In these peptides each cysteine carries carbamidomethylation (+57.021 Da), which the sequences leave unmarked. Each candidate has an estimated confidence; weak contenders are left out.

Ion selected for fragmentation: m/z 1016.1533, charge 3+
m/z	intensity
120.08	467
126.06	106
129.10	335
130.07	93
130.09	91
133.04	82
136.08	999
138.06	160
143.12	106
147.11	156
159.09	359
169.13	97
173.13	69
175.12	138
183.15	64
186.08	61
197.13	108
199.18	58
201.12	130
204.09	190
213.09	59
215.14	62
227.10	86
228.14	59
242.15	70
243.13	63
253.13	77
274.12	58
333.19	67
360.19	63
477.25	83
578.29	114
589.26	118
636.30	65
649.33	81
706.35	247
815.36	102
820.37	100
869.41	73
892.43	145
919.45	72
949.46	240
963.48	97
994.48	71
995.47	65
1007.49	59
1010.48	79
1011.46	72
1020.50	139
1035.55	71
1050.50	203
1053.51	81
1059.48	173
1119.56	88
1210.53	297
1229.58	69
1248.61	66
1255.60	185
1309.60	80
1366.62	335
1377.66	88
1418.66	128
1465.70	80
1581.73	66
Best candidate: ISWSDPEPFPVYYVGVCTGWGATGSWK
Reliability: almost certain
Mods: only the fixed ones
Molecular formula: C144H196N32O40S
Precursor error: +12.2 ppm
Share of listed intensity explained: 71%
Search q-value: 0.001
Measured neutral mass: 3045.438 Da
Labelled peaks:
120.08  Imm-F
129.10  y1-H2O+
130.09  y1-NH3+
133.04  Imm-C(cam)
136.08  Imm-Y
147.11  y1+
159.09  Imm-W
169.13  PV-CO internal
173.13  a2+
197.13  PV internal
201.12  b2+
213.09  DP internal
227.10  PE internal
274.12  SW internal
333.19  y2+
360.19  PVY internal
477.25  y4+
578.29  y5+
589.26  b5+
649.33  y6+
706.35  y7+
815.36  b7+
892.43  y8+
949.46  y9+
994.48  y18++
1010.48  p-NH3+++
1050.50  y10+
1059.48  b9+
1210.53  y11+
1229.58  y22++
1255.60  b11+
1309.60  y12+
1366.62  y13+
1418.66  b12+
1465.70  y14+
1581.73  b13+

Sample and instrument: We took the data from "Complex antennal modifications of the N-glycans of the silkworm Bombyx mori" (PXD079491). The origin of the sample is Bombyx mori. The sample: extract: HILIC glycopeptide enrichment, trypsin in-solution digest. Proteins were cut into peptides with trypsin. Note that the data were acquired on Q Exactive HF with HCD fragmentation.